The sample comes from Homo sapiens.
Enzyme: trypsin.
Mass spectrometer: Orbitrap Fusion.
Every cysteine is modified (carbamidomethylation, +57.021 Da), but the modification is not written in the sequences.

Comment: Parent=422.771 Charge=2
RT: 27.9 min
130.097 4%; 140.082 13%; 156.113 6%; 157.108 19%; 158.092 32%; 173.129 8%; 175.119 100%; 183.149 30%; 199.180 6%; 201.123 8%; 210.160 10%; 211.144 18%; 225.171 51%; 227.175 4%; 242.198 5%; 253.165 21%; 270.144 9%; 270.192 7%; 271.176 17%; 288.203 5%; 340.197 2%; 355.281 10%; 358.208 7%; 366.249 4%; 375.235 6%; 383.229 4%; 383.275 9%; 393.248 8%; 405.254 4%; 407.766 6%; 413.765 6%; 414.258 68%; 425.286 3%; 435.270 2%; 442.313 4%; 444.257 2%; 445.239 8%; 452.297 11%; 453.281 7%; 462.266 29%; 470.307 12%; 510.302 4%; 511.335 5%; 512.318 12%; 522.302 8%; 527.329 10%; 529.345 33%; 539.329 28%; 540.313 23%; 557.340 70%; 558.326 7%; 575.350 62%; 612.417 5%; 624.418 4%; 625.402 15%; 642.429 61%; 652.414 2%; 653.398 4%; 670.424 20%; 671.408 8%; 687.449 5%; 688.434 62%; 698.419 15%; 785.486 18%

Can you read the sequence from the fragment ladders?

Precursor neutral mass is 843.527 Da (m/z 422.771, charge state 2+).

y ions, from the C-terminus, starting at water plus a proton (19.018):
y1 175.119: +156.101 = R
y2 288.203: +113.084 = L/I
y3 375.235: +87.032 = S
y4 462.266: +87.031 = S
y5 575.350: +113.084 = L/I
y6 688.434: +113.084 = L/I
Subtracting the last y ion from MH+: 156.10 = R

b-ion series, N-terminus onward, starting at 1.007 (a proton):
b2 270.192: +269.185 = tentatively L/I + R, order unknown
b3 383.275: +113.083 = L/I
b4 470.307: +87.032 = S
b5 557.340: +87.033 = S
b6 670.424: +113.084 = L/I
Last b ion to MH+ minus water: 156.10 = R

The assignment is RLISSLR, and calculation gives its mass as 843.529 Da. The steps do not tell L from I, so the letters chosen there are not shown by the ladders.

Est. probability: 0.99
Fragment ions: y(1)-H2O at 157.108; y(1)-NH3 at 158.092; int. IS-CO at 173.129; y(1) at 175.119; int. LI-CO at 199.180; int. IS at 201.123; int. LI at 227.175; a(2) at 242.198; b(2)-NH3 at 253.165; b(2) at 270.192; y(2)-NH3 at 271.176; y(2) at 288.203; a(3) at 355.281; y(3)-NH3 at 358.208; b(3)-NH3 at 366.249; y(3) at 375.235; b(3) at 383.275; parent-H2O²⁺ at 413.765; parent-NH3²⁺ at 414.258; a(4) at 442.313; y(4)-H2O at 444.257; y(4)-NH3 at 445.239; b(4)-H2O at 452.297; b(4)-NH3 at 453.281; y(4) at 462.266; b(4) at 470.307; a(5) at 529.345; b(5)-H2O at 539.329; b(5)-NH3 at 540.313; b(5) at 557.340; y(5)-NH3 at 558.326; y(5) at 575.350; a(6) at 642.429; b(6)-H2O at 652.414; b(6)-NH3 at 653.398; b(6) at 670.424; y(6)-NH3 at 671.408; y(6) at 688.434